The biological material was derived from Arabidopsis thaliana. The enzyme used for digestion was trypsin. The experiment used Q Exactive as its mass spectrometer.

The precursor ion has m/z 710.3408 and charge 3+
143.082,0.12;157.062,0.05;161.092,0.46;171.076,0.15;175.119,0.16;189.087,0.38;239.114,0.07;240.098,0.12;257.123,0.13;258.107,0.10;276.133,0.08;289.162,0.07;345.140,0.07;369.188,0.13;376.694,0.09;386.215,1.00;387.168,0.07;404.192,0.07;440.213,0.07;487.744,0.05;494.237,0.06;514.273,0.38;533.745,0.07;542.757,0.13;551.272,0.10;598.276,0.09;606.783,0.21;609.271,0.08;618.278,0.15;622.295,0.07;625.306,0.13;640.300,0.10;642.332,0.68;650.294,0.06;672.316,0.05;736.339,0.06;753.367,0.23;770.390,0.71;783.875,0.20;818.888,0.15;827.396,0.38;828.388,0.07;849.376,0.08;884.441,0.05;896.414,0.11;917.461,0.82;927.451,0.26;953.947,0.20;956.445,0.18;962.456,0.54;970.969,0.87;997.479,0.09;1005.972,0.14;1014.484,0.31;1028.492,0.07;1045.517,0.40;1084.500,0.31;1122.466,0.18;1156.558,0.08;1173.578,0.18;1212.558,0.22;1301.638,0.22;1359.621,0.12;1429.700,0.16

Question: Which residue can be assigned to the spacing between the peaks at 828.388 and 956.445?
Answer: The match is glutamine (Q): gap 128.057, residue mass 128.059.

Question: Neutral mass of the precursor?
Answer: 2128.001 Da, found by subtracting 1.00728 from the m/z and multiplying the difference by 3.

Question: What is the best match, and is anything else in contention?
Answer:
1. TSSSLSHQQQQFQQQPNR | 99%

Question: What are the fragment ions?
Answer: [(161.092, "a2"), (171.076, "b2-H2O"), (175.119, "y1"), (189.087, "b2"), (257.123, "int QQ"), (258.107, "b3-H2O"), (276.133, "int QF"), (289.162, "y2"), (345.140, "b4-H2O"), (369.188, "y3-NH3"), (386.215, "y3"), (404.192, "int QQF"), (514.273, "y4"), (533.745, "b10-H2O 2+"), (542.757, "b10 2+"), (598.276, "b11-NH3 2+"), (606.783, "b11 2+"), (625.306, "y5-NH3"), (642.332, "y5"), (753.367, "y6-NH3"), (770.390, "y6"), (783.875, "y12 2+"), (818.888, "y13-NH3 2+"), (827.396, "y13 2+"), (828.388, "b8"), (917.461, "y7"), (927.451, "y15 2+"), (956.445, "b9"), (962.456, "y16-NH3 2+"), (970.969, "y16 2+"), (1005.972, "y17-NH3 2+"), (1014.484, "y17 2+"), (1028.492, "y8-NH3"), (1045.517, "y8"), (1084.500, "b10"), (1156.558, "y9-NH3"), (1173.578, "y9"), (1212.558, "b11"), (1301.638, "y10"), (1359.621, "b12"), (1429.700, "y11")]

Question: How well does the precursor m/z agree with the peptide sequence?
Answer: That is an error of -1.9 ppm, since the calculated m/z is 710.3421.

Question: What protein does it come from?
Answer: Histone acetyltransferase HAC1 (HAC1, Q9C5X9), residues 392 to 409; the same sequence is also encoded elsewhere (other genes: 3).

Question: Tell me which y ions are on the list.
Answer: y1, y2, y3, y4, y5, y6, y7, y8, y9, y10, y11, y12, y13, y15, y16 and y17.